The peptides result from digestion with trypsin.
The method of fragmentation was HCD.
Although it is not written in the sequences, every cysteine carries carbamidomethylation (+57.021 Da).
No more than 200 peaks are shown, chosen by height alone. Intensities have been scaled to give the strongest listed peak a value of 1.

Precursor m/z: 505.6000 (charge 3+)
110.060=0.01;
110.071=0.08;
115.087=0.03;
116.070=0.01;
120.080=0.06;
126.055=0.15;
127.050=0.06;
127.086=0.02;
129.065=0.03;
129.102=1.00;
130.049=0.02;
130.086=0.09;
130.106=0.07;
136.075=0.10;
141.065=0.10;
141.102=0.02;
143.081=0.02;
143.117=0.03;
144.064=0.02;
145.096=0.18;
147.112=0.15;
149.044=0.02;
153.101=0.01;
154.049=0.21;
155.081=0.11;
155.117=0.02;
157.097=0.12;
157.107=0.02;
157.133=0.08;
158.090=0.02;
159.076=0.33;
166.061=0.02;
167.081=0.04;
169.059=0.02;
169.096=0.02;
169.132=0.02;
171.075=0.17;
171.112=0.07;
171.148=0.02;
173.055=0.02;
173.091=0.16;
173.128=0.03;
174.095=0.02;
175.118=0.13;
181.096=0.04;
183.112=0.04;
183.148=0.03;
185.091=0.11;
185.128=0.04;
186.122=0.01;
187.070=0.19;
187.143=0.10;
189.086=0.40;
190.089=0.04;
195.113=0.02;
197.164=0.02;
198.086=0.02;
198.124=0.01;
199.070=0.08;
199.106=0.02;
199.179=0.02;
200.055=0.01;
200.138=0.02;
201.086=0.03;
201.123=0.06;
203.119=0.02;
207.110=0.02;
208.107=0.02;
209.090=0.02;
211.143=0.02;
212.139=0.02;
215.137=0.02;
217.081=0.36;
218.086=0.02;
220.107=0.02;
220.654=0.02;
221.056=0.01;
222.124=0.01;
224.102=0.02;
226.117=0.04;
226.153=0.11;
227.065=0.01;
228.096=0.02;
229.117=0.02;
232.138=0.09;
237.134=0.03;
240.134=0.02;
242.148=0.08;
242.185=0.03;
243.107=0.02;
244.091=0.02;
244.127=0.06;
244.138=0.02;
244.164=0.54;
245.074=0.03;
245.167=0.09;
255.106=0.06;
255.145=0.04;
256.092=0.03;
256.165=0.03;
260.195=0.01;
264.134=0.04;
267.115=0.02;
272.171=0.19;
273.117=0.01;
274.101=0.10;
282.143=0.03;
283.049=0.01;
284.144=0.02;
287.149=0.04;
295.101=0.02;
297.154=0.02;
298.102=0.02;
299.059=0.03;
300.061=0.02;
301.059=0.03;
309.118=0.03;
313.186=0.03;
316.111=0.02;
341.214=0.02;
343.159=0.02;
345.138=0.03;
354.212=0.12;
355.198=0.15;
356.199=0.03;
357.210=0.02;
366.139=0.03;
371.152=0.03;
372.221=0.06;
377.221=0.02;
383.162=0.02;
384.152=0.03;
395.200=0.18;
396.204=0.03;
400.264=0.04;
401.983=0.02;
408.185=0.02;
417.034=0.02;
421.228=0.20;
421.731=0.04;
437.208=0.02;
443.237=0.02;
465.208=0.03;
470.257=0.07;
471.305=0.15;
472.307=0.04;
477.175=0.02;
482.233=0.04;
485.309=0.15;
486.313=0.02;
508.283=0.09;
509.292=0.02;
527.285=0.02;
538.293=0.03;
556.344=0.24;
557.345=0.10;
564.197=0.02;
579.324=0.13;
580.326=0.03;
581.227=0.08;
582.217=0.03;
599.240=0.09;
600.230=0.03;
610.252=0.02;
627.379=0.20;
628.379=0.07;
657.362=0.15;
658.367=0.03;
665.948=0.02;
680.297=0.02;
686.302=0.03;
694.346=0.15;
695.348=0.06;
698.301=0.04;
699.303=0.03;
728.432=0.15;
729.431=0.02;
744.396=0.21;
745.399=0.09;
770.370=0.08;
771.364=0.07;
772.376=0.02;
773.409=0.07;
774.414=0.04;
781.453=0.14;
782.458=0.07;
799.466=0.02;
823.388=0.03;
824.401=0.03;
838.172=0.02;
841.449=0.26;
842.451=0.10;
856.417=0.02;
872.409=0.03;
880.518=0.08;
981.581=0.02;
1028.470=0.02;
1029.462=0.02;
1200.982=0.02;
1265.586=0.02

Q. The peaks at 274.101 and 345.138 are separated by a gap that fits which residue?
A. The match is alanine (A): gap 71.037, residue mass 71.037.

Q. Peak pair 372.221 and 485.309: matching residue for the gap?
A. The difference is 113.088, which corresponds to leucine or isoleucine (L/I), residue mass 113.084.

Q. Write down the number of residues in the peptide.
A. It contains 16 residues.

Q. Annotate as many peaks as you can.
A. y(1)-H2O 129.102, y(2) 244.164, a(2) 189.086, b(2) 217.081, y(5) 556.344, y(6) 627.379, y(4) 485.309, y(7) 728.432, y(3)-NH3 355.198, y(1) 147.112, y(8)-H2O 781.453, y(3)-H2O 354.212, y(2)-H2O 226.153, b(3) 274.101, y(5) isotope 557.345, y(1)-NH3 130.086, y(2) isotope 245.167, b(7)-H2O 599.240, y(9)-H2O 880.518, b(2)-H2O 199.070, y(8)-H2O isotope 782.458, y(6) isotope 628.379, y(1)-H2O isotope 130.106, NGT-H2O internal 255.106, y(3) 372.221, ATA internal 244.127, a(2) isotope 190.089, ATA-H2O internal 226.117, b(8)-H2O 698.301, b(4) 345.138, AIQ internal 313.186, AAI internal 256.165, b(3)-H2O 256.092, b(7)-NH3 600.230, y(3)-NH3 isotope 356.199, b(8)-H2O isotope 699.303, y(10)-H2O 981.581, y(4) isotope 486.313, y(8) 799.466, y(7) isotope 729.431, TAAI internal 357.210, GAN internal 243.107, b(2) isotope 218.086, NGT internal 273.117

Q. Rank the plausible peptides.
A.
1. SEGANGTVATAAIQPK (highly likely)

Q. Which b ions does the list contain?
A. b2, b3 and b4.